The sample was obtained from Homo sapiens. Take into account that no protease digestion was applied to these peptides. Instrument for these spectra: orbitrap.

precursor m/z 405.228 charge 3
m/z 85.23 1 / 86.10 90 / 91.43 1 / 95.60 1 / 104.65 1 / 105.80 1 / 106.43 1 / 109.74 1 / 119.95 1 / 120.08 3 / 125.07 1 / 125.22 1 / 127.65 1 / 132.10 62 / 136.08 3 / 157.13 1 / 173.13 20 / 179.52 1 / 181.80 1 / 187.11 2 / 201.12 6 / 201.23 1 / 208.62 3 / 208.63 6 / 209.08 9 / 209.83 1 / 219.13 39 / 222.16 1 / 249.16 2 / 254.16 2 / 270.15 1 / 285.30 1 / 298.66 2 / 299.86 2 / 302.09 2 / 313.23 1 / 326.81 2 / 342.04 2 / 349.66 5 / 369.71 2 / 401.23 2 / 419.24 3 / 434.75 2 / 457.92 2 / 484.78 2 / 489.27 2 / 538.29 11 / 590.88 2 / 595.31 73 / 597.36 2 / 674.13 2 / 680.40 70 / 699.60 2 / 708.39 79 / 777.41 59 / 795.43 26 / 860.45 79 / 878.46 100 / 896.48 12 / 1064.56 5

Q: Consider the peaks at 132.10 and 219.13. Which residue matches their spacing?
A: Spacing 87.03 -> serine (S), residue mass 87.03.

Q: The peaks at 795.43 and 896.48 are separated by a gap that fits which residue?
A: Taking the difference yields 101.05, in agreement with threonine (T), residue mass 101.05.

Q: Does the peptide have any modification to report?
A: No modifications to list.

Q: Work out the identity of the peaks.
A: b8-18 878.46, immonium L/I 86.10, b6 708.39, b5 595.31, a6 680.40, y1 132.10, b7-18 777.41, y2 219.13, b7 795.43, b8 896.48, b4 538.29, y2-18 201.12, b10-18 1064.56, immonium F 120.08, internal VS 187.11, b3 401.23, b2 254.16, b9-18^2 489.27

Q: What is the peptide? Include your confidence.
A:
1) RPFHGISTVSL [very high]

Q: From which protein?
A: DENN domain-containing protein 4C (DENND4C, Q5VZ89), residues 1653 to 1663.

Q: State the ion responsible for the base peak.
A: m/z 878.46 corresponds to b8-18, i.e. the first 8 residues (RPFHGIST), charge 1+ after loss of water.

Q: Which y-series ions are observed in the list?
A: y1 and y2.

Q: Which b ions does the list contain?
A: b2, b3, b4, b5, b6, b7 and b8.